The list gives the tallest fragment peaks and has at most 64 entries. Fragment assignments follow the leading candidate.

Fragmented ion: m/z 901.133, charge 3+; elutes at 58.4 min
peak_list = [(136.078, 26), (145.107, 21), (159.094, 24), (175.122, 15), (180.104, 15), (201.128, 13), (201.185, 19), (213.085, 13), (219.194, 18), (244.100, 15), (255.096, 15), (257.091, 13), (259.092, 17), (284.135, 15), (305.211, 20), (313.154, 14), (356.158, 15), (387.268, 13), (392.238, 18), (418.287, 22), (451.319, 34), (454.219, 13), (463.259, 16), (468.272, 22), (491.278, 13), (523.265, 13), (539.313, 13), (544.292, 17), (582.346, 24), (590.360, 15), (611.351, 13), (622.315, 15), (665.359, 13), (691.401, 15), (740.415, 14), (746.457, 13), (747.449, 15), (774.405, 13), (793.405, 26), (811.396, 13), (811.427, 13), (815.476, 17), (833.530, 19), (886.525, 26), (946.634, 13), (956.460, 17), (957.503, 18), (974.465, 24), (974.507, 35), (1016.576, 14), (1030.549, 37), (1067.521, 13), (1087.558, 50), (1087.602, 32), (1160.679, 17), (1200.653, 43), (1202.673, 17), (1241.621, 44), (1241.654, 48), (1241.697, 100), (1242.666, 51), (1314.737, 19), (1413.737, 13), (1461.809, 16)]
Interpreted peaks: 136.08: imm(Y), 175.12: y1, 305.21: tag ion, 387.27: y3, 392.24: b1, 539.31: b2, 582.35: a3, 793.41: b5-H2O, 811.43: b5, 886.53: y8, 956.46: b6-H2O, 974.51: b6, 1087.56: b7, 1200.65: b8, 1241.65: y11, 1242.67: y11 M+1
Possible sequences:
1. [iTRAQ8plex]-SFANSYLLLM[Oxidation]PEEASLLDLVR, probability 0.99
Mods: an iTRAQ 8-plex tag on the N-terminus and oxidation on M10 | Chemical formula: C115[13C]7H197N28[15N]O37S | Calculated monoisotopic mass: 2700.4351 Da | Explained intensity: 32% | Bond coverage: 10 of 20 | Measured neutral mass: 2700.377 Da

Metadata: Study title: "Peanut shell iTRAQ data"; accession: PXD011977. Source organism: Arachis hypogaea. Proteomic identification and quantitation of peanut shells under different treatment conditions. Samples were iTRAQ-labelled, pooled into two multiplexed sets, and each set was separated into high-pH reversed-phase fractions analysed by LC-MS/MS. Recorded for this sample: run type: fraction series; material: shell; extract: high-pH reversed-phase peptide fraction; itraq channels: mixed treatment conditions. Digestion: trypsin. The measurements were made on TripleTOF 5600.